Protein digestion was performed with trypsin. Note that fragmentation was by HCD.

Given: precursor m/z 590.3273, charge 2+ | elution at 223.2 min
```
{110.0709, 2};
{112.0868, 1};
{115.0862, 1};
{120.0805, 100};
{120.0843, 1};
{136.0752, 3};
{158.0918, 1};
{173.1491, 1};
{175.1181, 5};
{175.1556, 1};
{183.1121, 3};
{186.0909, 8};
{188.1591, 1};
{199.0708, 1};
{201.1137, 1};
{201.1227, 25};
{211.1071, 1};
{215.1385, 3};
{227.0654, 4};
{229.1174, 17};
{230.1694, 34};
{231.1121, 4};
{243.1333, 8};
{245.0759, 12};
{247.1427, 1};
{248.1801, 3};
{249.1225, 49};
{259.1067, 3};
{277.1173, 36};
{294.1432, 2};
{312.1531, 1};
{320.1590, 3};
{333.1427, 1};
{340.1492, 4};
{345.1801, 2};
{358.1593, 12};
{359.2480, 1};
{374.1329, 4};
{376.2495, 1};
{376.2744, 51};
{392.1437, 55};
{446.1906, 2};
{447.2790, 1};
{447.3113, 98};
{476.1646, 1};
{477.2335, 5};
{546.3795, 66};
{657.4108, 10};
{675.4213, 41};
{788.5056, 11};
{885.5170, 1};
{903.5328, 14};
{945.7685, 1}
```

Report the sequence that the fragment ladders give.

Since the precursor at m/z 590.3273 has charge 2+, its neutral mass is 1178.640 Da.

Starting from water plus a proton (19.018), the y series reads from the C-terminus:
y1 376.2744: +357.2566 = K(+229.16)
y2 447.3113: +71.0369 = A
y3 546.3795: +99.0682 = V
y4 675.4213: +129.0418 = E
y5 788.5056: +113.0843 = L/I
y6 903.5328: +115.0272 = D
The gap from the last y ion to the whole peptide (MH+) is 276.11, which corresponds to a gap that may be E + F (this step gives no order)

b series read N-terminus first; origin at a proton (1.007):
b2 277.1173: +276.1100 = a gap that may be E + F (this step gives no order)
b3 392.1437: +115.0264 = D

So far the sequence reads <276.1100>DLEVAK[+229.1629], with masses in place of the unread parts. L stands for leucine or isoleucine, which have the same mass.

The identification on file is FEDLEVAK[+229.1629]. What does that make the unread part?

276.1100: FE, 276.111 by calculation
Whole peptide: calculated 1178.639 Da, measured 1178.640.

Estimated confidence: 99%
Fragment ions: 120.0805 -> Imm-F, 201.1227 -> int(DL-CO), 215.1385 -> int(LE-CO), 227.0654 -> int(ED-H2O), 229.1174 -> int(DL), 230.1694 -> whole tag, 243.1333 -> int(LE), 245.0759 -> int(ED), 249.1225 -> a2, 259.1067 -> b2-H2O, 277.1173 -> b2, 340.1492 -> int(EDL-H2O), 358.1593 -> int(EDL), 359.2480 -> y1-NH3, 374.1329 -> b3-H2O, 376.2744 -> y1, 392.1437 -> b3, 447.3113 -> y2, 546.3795 -> y3, 657.4108 -> y4-H2O, 675.4213 -> y4, 788.5056 -> y5, 885.5170 -> y6-H2O, 903.5328 -> y6